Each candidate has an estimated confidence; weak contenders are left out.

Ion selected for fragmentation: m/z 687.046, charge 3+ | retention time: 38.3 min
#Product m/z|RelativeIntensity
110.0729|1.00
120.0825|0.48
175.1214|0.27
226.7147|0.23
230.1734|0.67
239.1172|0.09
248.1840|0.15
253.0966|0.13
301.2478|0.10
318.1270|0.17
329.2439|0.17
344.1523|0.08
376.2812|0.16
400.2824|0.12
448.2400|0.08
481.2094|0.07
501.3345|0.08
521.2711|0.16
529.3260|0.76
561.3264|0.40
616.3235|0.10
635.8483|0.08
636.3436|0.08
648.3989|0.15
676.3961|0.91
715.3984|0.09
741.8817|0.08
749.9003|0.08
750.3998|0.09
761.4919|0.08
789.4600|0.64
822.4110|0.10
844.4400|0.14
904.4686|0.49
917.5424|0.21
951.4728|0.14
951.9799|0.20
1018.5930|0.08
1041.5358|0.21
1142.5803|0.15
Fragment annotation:
175.1214 y1 +R
448.2400 y3 +IC[Carbamidomethyl]
561.3264 y4 +L
904.4686 y7 +DLD
1041.5358 y8 +H
521.2711 y8++
1142.5803 y9 +T
329.2439 b1 +[TMT6plex]-V
400.2824 b2 +A
529.3260 b3 +E
676.3961 b4 +F
917.5424 b6 +LQ
1018.5930 b7 +T
635.8483 b9++ +HD
749.9003 b11++ +LD
318.1270 y2-NH3
301.2478 a1
501.3345 a3
648.3989 a4
239.1172 internal TH
253.0966 internal HD
344.1523 internal DLD
481.2094 internal HDLD
110.0729 imm H
120.0825 imm F
230.1734 whole tag
636.3436 b9++ isotope
750.3998 b11++ isotope
Call: [TMT6plex]-VAEFLQTHDLDLIC[Carbamidomethyl]R, 99%
Modifications: a TMT 6/10/11-plex tag on the N-terminus and carbamidomethylation on C14
Backbone bonds with an ion: 11 of 14

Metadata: This sample is of Arabidopsis thaliana origin. Recorded for this sample: material: whole seedlings. The digesting enzyme was trypsin. Note that the data were acquired on Q Exactive with HCD fragmentation.